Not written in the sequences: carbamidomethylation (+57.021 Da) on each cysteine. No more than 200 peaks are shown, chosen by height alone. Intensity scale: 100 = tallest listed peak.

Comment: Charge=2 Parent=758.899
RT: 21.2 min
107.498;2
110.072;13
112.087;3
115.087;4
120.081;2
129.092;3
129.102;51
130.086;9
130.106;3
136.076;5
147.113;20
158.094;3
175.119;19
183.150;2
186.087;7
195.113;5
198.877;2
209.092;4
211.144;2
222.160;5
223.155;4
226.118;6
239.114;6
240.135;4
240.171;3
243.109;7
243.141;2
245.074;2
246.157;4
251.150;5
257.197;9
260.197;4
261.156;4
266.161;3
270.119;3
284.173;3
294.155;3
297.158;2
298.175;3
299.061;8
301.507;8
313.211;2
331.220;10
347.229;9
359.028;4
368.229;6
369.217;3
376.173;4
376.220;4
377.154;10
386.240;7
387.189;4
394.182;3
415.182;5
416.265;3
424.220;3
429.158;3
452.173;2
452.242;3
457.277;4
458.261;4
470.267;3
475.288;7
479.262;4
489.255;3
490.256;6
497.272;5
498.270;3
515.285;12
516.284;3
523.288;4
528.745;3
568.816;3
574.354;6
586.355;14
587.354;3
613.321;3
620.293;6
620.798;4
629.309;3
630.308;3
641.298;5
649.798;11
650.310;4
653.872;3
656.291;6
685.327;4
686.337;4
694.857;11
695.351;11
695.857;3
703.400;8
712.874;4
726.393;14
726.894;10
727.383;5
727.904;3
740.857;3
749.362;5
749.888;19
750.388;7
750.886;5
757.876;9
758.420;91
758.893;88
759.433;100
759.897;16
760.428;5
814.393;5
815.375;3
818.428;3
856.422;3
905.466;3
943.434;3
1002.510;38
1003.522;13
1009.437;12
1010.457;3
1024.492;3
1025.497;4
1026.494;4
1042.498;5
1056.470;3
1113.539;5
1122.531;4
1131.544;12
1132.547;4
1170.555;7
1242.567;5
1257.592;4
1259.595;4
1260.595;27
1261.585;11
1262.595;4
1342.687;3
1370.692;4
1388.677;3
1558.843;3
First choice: KKEEPSDEVQSIK, 99%
Mods: none
Elemental formula: C64H109N17O25
Explained intensity: 44%
Bonds covered: 12 of 12
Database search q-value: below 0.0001
Fragment matches: 129.102 (y1-H2O), 130.086 (y1-NH3), 130.106 (y1-H2O iso1), 147.113 (y1), 240.171 (b2-NH3), 257.197 (b2), 260.197 (y2), 347.229 (y3), 368.229 (b3-H2O), 369.217 (b3-NH3), 386.240 (b3), 387.189 (int(KEE)), 457.277 (y4-H2O), 458.261 (y4-NH3), 475.288 (y4), 497.272 (b4-H2O), 515.285 (b4), 516.284 (b4 iso1), 574.354 (y5), 620.293 (b11-H2O++), 620.798 (b11-H2O++ iso1), 629.309 (b11++), 656.291 (int(PSDEVQ)), 694.857 (y12++), 703.400 (y6), 749.888 (parent-H2O++), 750.388 (parent-H2O++ iso1), 750.886 (parent-H2O++ iso2), 758.893 (parent++), 814.393 (b7), 818.428 (y7), 905.466 (y8), 943.434 (b8), 1002.510 (y9), 1003.522 (y9 iso1), 1024.492 (b9-H2O), 1025.497 (b9-NH3), 1026.494 (b9-NH3 iso1), 1042.498 (b9), 1113.539 (y10-H2O), 1131.544 (y10), 1132.547 (y10 iso1), 1170.555 (b10), 1242.567 (y11-H2O), 1257.592 (b11), 1260.595 (y11), 1342.687 (a12), 1370.692 (b12), 1388.677 (y12)

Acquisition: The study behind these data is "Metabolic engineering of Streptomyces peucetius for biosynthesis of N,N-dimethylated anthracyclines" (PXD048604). Species sampled: Streptomyces peucetius subsp. caesius. Proteolytic enzyme: trypsin. Instrument: Q Exactive HF (fragmentation by HCD).